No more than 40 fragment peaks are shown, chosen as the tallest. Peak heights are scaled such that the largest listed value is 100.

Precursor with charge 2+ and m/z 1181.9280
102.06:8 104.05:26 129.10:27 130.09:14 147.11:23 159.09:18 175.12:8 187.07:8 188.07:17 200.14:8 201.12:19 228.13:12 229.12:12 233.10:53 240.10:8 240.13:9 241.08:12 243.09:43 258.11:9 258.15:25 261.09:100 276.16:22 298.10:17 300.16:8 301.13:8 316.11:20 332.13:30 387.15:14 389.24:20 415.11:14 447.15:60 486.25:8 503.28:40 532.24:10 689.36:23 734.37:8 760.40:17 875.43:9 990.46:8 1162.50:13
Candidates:
1. MEADIDS[+79.9663]DDEGDDDAWNLEK: 0.99
Modifications: phosphorylation on S7 | Elemental formula: C92H136N23O46PS | Calculated monoisotopic mass: 2361.8468 Da | Mass error: -2.3 ppm | Taxon: Neurospora crassa | Precursor neutral mass: 2361.841 Da | Residues whose order the peaks leave open: M1-E2, I5-E10, G11-D12
Annotation:
102.06 8 imm(E)
104.05 26 imm(M)
129.10 27 y1-18
130.09 14 y1-17
147.11 23 y1
159.09 18 imm(W)
175.12 8 n/a
187.07 8 int(AD)
188.07 17 n/a
200.14 8 int(NL-28)
201.12 19 int(DI-28)
228.13 12 int(NL)
229.12 12 int(DI)
233.10 53 a2
240.10 8 n/a
240.13 9 n/a
241.08 12 n/a
243.09 43 n/a
258.11 9 n/a
258.15 25 y2-18
261.09 100 b2
276.16 22 y2
298.10 17 int(EAD-18)
300.16 8 int(ADI)
301.13 8 n/a
316.11 20 int(EAD)
332.13 30 b3
387.15 14 n/a
389.24 20 y3
415.11 14 n/a
447.15 60 b4
486.25 8 y4-17
503.28 40 y4
532.24 10 n/a
689.36 23 y5
734.37 8 n/a
760.40 17 y6
875.43 9 y7
990.46 8 y8
1162.50 13 y10

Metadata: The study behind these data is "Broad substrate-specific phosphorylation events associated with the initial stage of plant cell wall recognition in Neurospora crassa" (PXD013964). The material is from Neurospora crassa. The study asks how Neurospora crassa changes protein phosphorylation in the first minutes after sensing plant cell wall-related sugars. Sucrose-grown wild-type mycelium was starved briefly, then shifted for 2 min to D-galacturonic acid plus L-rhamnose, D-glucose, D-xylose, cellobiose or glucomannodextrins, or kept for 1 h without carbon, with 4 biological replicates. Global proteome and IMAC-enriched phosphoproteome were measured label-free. Recorded for this sample: strain: FGSC 2489; genotype: wild type; medium: Vogel's salts, pre-grown on 2% sucrose; treatment: D-galacturonic acid + L-rhamnose; dose: 1 mM each; time: 2 minute; extract: IMAC phosphopeptide enrichment. Protease used: trypsin. Acquisition instrument: Q Exactive.